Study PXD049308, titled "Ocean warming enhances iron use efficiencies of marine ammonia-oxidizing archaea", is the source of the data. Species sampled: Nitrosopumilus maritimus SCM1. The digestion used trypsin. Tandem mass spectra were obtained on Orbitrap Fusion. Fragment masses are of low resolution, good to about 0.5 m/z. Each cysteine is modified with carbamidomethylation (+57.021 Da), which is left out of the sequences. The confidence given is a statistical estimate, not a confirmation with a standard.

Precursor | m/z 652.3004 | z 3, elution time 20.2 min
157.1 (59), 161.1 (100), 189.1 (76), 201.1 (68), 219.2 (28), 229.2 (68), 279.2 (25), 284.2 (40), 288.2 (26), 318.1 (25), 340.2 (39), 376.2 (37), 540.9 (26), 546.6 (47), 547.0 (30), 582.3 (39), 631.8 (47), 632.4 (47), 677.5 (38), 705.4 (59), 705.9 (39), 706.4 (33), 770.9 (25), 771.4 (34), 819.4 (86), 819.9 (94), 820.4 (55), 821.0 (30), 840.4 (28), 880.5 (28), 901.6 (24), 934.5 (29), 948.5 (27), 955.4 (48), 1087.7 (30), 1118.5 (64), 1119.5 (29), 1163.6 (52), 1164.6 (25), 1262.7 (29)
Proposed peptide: GMEPMFVNDGEEHVVHK
Confidence in the match: confident
PTMs: none; Chemical formula: C84H127N23O27S2; Calculated mass: 1953.8713 Da; Explained intensity: 41%; Backbone bonds with an ion: 8 of 16; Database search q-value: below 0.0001; From protein: Thiamine thiazole synthase (thi4, A9A485); Organism: Nitrosopumilus maritimus; Precursor neutral mass: 1953.879 Da; Order not fixed by the main ion series: G1-M2, N8-D9, G10-V15, H16-K17
Ion assignments: 161.1 a2, 189.1 b2, 284.2 y2, 318.1 b3, 540.9 y14-H2O^3+, 546.6 y14^3+, 582.3 y10^2+, 631.8 y11^2+, 705.4 y12^2+, 770.9 y13^2+, 819.4 y14^2+, 934.5 y8, 1163.6 y10, 1164.6 y10 isotope, 1262.7 y11